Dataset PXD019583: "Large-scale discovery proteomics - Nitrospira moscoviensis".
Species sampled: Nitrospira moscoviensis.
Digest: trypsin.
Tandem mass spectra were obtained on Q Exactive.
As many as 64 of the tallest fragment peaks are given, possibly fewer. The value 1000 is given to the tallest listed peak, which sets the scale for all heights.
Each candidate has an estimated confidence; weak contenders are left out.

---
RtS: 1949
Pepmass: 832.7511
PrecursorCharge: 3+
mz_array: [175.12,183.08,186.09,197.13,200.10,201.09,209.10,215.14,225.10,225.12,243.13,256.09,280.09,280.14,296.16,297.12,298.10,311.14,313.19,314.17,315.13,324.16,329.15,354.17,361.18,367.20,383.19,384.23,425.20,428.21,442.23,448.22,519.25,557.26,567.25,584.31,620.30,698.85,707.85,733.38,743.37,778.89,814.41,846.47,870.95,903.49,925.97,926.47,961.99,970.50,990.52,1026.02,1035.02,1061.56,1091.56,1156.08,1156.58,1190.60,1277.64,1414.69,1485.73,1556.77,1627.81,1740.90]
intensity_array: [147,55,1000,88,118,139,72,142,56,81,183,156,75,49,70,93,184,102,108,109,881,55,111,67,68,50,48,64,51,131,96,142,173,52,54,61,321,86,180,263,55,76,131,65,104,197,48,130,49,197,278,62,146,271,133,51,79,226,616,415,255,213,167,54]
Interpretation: NAELEAQLAAAHSEASGLLTASGER 99%
Modified residues: none | Chemical formula: C103H170N32O40 | Theoretical neutral mass: 2495.2252 Da | Precursor mass error: +2.5 ppm | Intensity explained: 93% | Bonds covered: 21 of 24 | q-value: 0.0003 | Source protein: Putative Outer membrane protein, OmpA/MotB family (NITMOv2_0198, A0A0K2G6R5) | Position in protein: 172-196 | Neutral mass: 2495.231 Da | Stretches of unproven order: N1-A2, A6-Q7, G23-E24
Annotated peaks: 186.09 b2, 315.13 b3, 1277.64 y13, 1414.69 y14, 620.30 y6, 990.52 y10, 1061.56 y11, 733.38 y7, 1485.73 y15, 1190.60 y12, 1556.77 y16, 903.49 y9, 970.50 y20^2, 298.10 b3-17, 243.13 internal-EL, 707.85 y14^2, 519.25 y5, 1627.81 y17, 175.12 y1, 1035.02 y21^2, 448.22 y4, 215.14 internal-LT, 201.09 internal-AE, 1091.56 y22^2, 428.21 b4, 814.41 y17^2, 926.47 y19-17^2, 200.10 internal-AQ, 329.15 internal-EAQ, 314.17 internal-AEL, 313.19 internal-AQL, 870.95 y18^2, 311.14 internal-EAQ-18, 442.23 internal-LEAQ, 297.12 b3-18, 197.13 internal-LT-18, 698.85 y14-18^2, 225.12 internal-EL-18, 1156.58 y23^2 M+1, 778.89 y16^2, 209.10 internal-AH, 296.16 internal-AEL-18, 361.18 y3, 846.47 y8, 384.23 internal-AQLA, 1026.02 y21-18^2, 225.10 internal-HS, 743.37 y15^2, 183.08 internal-AE-18, 1740.90 y18, 557.26 b5, 1156.08 y23^2, 280.14 internal-AAH, 925.97 y19-18^2